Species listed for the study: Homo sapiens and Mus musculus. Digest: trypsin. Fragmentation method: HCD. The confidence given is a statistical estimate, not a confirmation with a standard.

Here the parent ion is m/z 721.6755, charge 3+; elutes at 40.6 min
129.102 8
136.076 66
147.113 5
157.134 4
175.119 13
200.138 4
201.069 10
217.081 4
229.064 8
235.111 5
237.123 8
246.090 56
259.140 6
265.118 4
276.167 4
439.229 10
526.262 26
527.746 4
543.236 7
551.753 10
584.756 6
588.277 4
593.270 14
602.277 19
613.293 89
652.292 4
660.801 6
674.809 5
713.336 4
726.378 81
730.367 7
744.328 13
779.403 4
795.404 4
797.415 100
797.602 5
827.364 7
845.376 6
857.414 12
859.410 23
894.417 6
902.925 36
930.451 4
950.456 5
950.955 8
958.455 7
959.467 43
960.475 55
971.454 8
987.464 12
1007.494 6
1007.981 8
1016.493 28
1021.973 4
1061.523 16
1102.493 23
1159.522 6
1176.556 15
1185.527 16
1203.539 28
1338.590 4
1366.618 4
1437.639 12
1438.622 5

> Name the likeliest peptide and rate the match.
MNISRQEQDTYALSSYTR, 99%

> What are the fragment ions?
797.415 y7; 613.293 y5; 726.378 y6; 136.076 imm(Y); 246.090 b2; 960.475 y8; 959.467 y16(2+); 902.925 y15(2+); 1016.493 y17(2+); 1203.539 b10; 526.262 y4; 859.410 b7; 1102.493 b9; 602.277 b10(2+); 1185.527 b10-H2O; 1061.523 y9; 1176.556 y10; 593.270 b10-H2O(2+); 175.119 y1; 987.464 b8; 1437.639 b12; 551.753 b9(2+); 439.229 y3; 237.123 internal TY-CO; 1007.981 y17-NH3(2+); 950.955 y16-NH3(2+); 229.064 b2-NH3; 730.367 b6; 543.236 b9-NH3(2+); 894.417 y15-NH3(2+); 1159.522 y10-NH3; 259.140 y2-NH3; 950.456 y16-H2O(2+); 276.167 y2; 265.118 internal TY; 779.403 y7-H2O; 713.336 b6-NH3; 217.081 internal DT

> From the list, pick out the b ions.
b2, b6, b7, b8, b9, b10 and b12.